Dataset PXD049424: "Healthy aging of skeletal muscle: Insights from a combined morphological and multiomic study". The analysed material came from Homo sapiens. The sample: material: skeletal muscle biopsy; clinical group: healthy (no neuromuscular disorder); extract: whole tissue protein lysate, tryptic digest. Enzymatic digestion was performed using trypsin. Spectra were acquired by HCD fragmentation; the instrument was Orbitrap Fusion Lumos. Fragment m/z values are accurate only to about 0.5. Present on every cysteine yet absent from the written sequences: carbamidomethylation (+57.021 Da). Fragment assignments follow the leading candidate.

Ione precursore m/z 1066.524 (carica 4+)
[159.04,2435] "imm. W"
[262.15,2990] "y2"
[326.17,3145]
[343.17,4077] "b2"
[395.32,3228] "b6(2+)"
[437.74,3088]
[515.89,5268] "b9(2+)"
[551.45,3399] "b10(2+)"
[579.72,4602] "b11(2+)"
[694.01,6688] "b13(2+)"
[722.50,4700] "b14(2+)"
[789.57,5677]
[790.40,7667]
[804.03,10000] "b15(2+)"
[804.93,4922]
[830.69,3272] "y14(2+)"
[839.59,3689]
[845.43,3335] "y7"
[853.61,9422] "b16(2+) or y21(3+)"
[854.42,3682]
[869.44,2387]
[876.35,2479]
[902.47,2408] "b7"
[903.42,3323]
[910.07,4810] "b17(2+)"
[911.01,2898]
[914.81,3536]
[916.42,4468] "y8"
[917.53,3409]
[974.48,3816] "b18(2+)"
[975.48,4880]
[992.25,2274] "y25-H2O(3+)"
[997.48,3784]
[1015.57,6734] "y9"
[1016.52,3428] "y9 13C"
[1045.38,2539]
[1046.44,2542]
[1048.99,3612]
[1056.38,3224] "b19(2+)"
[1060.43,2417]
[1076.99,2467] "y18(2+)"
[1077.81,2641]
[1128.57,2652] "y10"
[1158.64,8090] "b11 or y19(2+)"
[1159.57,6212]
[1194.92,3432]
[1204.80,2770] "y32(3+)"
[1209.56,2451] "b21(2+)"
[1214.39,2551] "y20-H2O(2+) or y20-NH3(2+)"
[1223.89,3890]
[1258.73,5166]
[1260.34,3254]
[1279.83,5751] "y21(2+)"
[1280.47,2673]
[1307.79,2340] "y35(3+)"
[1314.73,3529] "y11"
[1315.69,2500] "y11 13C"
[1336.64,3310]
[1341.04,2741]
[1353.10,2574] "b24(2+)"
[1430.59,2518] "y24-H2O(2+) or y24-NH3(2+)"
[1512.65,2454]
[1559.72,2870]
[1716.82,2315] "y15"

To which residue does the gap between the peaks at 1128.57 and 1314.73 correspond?
Observed 186.16, residue mass 186.08, matched to tryptophan (W).

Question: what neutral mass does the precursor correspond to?
Applying (m/z − 1.00728) × 4 yields 4262.067 Da.

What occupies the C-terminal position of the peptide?
K = lysine.

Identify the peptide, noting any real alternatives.
WRPPDHIGAAGLDGYVLEYCFEGTEDWIVANKDLIDK (90%)

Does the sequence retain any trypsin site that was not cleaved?
1, after K32.

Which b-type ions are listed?
b2, b6, b7, b9, b10, b11, b13, b14, b15, b17, b18, b19, b21 and b24.

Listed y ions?
y2, y7, y8, y9, y10, y11, y14, y15, y18, y21, y32 and y35.